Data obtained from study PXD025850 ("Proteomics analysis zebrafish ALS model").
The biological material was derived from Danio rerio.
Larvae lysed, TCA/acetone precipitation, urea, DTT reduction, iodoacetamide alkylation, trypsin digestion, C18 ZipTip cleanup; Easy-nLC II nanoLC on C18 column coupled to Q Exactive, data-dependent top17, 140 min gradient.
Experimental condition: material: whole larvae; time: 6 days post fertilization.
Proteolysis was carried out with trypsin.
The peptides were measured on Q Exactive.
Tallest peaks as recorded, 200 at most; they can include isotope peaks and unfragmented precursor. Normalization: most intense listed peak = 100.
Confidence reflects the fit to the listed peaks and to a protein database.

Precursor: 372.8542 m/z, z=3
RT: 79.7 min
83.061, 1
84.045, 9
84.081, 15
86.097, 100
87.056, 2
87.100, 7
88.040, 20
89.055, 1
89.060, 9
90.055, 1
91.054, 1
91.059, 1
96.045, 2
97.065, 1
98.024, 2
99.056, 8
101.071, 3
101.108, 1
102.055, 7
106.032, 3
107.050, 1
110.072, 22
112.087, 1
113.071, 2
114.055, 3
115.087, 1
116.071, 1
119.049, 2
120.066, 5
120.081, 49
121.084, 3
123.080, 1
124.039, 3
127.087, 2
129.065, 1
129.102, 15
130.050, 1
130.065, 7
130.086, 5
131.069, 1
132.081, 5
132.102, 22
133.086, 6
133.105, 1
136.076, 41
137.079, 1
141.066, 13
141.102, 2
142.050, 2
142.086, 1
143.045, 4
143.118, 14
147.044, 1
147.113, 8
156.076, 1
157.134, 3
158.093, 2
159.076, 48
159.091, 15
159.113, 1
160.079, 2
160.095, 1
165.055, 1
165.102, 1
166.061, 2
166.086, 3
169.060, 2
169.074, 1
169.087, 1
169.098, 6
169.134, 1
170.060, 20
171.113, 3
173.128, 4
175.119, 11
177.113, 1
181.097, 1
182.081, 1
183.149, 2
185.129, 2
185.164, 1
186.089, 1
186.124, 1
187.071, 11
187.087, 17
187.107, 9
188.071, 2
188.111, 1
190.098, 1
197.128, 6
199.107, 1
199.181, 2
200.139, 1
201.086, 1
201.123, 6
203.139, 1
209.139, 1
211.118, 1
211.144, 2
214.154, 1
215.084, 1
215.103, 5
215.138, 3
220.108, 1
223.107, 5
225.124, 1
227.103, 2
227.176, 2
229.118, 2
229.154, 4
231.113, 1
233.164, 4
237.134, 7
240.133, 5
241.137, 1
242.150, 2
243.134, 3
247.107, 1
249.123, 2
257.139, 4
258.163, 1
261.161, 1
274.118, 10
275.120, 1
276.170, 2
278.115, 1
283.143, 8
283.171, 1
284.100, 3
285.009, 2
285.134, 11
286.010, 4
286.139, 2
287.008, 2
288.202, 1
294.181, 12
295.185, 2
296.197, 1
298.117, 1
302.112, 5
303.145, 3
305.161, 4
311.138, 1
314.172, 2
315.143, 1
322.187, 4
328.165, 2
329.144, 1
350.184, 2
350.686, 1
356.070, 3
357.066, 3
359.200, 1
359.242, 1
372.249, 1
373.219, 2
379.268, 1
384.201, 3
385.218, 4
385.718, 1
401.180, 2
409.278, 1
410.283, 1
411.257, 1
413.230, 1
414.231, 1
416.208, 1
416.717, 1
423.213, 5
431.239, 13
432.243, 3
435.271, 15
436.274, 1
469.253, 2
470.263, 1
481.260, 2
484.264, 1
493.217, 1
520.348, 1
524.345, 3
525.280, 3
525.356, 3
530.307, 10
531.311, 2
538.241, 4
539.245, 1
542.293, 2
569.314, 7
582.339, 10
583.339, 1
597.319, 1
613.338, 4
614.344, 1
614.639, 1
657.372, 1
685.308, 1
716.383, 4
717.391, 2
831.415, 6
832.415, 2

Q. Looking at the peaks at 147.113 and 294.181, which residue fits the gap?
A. The interval measures 147.068 and matches phenylalanine (F), residue mass 147.068.

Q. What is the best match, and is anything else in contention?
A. DAVDWVHFK
Confidence: 0.99

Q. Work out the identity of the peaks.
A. {"84.081": "immonium K-17", "88.040": "a1", "101.108": "immonium K", "110.072": "immonium H", "120.081": "immonium F", "121.084": "immonium F iso1", "129.102": "y1-18", "130.086": "y1-17", "147.113": "y1", "159.076": "a2", "159.091": "immonium W", "160.079": "a2 iso1", "160.095": "immonium W iso1", "169.060": "b2-18", "187.071": "b2", "276.170": "y2-18", "286.139": "int. AVD", "294.181": "y2", "295.185": "y2 iso1", "350.184": "y5-17^2", "350.686": "y5-17^2 iso1", "384.201": "int. VHF", "401.180": "int. VDW", "413.230": "y3-18", "416.208": "y6^2", "423.213": "int. WVH", "431.239": "y3", "432.243": "y3 iso1", "530.307": "y4", "531.311": "y4 iso1", "538.241": "int. DWVH", "539.245": "int. DWVH iso1", "716.383": "y5", "717.391": "y5 iso1", "831.415": "y6", "832.415": "y6 iso1"}

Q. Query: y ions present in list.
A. y1, y2, y3, y4, y5 and y6.

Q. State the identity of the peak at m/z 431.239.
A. The annotation at m/z 431.239 is y3, which stands for the last 3 residues (HFK), charge 1+.

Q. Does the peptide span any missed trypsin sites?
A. Zero missed sites.

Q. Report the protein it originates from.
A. Cytosolic purine 5'-nucleotidase (nt5c2a, A0A8M2B3I7), residues 216 to 224 (not unique: other genes encoding it, 1).